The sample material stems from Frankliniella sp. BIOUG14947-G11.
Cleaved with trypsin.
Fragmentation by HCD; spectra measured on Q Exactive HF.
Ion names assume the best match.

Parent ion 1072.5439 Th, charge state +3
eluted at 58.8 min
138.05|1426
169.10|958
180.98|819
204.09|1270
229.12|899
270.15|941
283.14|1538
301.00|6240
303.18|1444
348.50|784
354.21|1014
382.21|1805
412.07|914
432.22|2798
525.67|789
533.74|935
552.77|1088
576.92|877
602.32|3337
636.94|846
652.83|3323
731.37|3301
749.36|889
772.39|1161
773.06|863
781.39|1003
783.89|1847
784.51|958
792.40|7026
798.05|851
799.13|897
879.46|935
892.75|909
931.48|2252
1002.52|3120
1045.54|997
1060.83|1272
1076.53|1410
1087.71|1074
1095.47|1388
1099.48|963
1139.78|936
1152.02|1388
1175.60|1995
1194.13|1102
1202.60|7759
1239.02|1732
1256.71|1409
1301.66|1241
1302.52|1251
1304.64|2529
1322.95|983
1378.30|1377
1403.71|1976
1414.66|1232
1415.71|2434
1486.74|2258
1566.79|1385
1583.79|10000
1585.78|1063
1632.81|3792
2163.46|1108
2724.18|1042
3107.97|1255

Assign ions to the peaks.
m/z 303.18: y2
m/z 432.22: y3
m/z 602.32: y5
m/z 731.37: y6
m/z 931.48: y7
m/z 1002.52: y8
m/z 1202.60: y10
m/z 1301.66: y11
m/z 1415.71: y12
m/z 1486.74: y13
m/z 1583.79: y14
m/z 792.40: y14²⁺
m/z 749.36: b7
m/z 1076.53: b10
m/z 1175.60: b11
m/z 1304.64: b12
m/z 652.83: b12²⁺
m/z 1403.71: b13
m/z 781.39: b15²⁺
m/z 1632.81: b16
m/z 783.89: y14-NH3²⁺
m/z 772.39: b15-H2O²⁺
m/z 169.10: PA internal
m/z 229.12: LD internal
m/z 283.14: PAN internal
m/z 382.21: PANV internal

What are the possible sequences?
LSPADQHLDVVEVTGAPANVEAAK(lac)EGIEQR, 90%

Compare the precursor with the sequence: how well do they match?
Calc. m/z 1072.5441, error -0.2 ppm.

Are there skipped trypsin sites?
Missed cleavages: none.